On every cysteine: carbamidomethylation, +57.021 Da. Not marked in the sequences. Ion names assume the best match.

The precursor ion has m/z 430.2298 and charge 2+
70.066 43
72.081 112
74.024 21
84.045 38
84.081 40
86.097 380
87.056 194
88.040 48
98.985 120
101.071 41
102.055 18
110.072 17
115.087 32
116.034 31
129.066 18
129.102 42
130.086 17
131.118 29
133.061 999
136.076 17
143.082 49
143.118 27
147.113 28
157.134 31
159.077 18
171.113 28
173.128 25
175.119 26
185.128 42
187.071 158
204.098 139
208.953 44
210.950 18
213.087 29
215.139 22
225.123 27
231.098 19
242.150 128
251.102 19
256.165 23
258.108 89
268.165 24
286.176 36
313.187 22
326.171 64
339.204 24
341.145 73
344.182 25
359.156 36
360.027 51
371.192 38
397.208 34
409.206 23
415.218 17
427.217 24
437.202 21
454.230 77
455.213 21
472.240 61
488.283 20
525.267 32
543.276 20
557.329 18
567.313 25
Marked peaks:
133.06,y1
204.10,y2
472.24,b4
543.28,b5
116.03,y1-17
187.07,y2-17
371.19,y4-17
339.20,b3-18
454.23,b4-18
455.21,b4-17
525.27,b5-18
157.13,AI-28 internal
185.13,AI internal
256.17,AIA internal
84.08,immonium K-17
86.10,immonium L/I
87.06,immonium N
88.04,immonium D
First choice: KDLDAIAN
Conf.: highly likely
Elemental formula: C36H62N10O14; Theoretical neutral mass: 858.4447 Da; Precursor mass error: +0.4 ppm; Neutral mass: 858.445 Da; Peptide ends: one end was not made by the enzyme

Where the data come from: Digestion: trypsin. MS instrument: Q Exactive. Fragment m/z values are singly charged equivalents where a charge could be assigned, and as recorded otherwise.